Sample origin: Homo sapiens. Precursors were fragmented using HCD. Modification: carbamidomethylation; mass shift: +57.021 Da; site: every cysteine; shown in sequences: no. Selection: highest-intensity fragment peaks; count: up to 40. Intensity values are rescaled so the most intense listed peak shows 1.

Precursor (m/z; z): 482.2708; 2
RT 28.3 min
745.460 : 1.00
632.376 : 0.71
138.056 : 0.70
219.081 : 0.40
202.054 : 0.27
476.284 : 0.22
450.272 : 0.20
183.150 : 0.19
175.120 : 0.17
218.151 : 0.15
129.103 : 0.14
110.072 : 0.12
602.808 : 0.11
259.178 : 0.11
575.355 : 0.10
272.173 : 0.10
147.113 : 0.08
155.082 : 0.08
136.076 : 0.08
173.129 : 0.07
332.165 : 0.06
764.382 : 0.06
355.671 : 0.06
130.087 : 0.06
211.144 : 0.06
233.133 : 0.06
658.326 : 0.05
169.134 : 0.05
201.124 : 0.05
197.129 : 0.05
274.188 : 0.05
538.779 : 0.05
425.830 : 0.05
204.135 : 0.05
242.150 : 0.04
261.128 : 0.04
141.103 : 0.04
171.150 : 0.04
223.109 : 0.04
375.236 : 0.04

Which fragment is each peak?
175.12 y1 +R; 274.19 y2 +V; 375.24 y3 +T; 476.28 y4 +T; 575.36 y5 +V; 632.38 y6 +G; 745.46 y7 +L; 219.08 b2 +AM(+15.99); 332.17 b3 +L; 155.08 b2-CH4SO; 450.27 precursor-CH4SO(2+); 173.13 int VT-CO; 201.12 int VT; 233.13 int M(+15.99)L-CO; 261.13 int M(+15.99)L

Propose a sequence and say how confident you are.
AM(+15.99)LGVTTVR
Match confidence: confident
Runners-up: none

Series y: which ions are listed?
y1, y2, y3, y4, y5, y6 and y7.

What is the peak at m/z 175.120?
You are looking at y1 at m/z 175.120, which corresponds to the last residue (R), charge 1+.

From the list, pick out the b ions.
b2 and b3.

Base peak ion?
That peak, m/z 745.460, is y7: the last 7 residues (LGVTTVR), charge 1+.